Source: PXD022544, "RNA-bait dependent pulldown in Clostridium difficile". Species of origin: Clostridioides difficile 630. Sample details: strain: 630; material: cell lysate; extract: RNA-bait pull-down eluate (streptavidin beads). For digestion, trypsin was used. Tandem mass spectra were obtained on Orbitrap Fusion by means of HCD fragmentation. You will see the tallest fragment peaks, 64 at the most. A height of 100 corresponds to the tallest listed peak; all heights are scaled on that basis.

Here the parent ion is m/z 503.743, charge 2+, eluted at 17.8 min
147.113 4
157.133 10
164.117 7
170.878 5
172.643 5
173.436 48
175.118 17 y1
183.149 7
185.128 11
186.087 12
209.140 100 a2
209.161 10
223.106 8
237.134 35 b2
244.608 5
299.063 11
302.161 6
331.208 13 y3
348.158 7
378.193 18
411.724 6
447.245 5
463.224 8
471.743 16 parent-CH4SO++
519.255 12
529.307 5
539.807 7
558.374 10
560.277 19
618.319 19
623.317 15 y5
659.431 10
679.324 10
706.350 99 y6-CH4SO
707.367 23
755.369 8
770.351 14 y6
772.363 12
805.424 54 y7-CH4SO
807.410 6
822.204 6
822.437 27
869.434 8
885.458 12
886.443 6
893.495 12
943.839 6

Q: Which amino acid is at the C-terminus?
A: Arginine [R].

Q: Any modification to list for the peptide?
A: Yes, the peptide bears oxidation on M3.

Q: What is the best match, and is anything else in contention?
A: HVM[Oxidation]YEGVR
Probability: 99%

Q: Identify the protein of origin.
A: Transglutaminase-like domain-containing protein (CD630_30430, Q184N0), residues 240 to 247.

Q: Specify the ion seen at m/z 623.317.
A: At m/z 623.317: y5, corresponding to the last 5 residues (YEGVR), charge 1+.

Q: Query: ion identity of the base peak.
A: At m/z 209.140 the ion is a2, which denotes the first 2 residues (HV), charge 1+, minus CO.

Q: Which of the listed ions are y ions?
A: y1, y3, y5 and y6.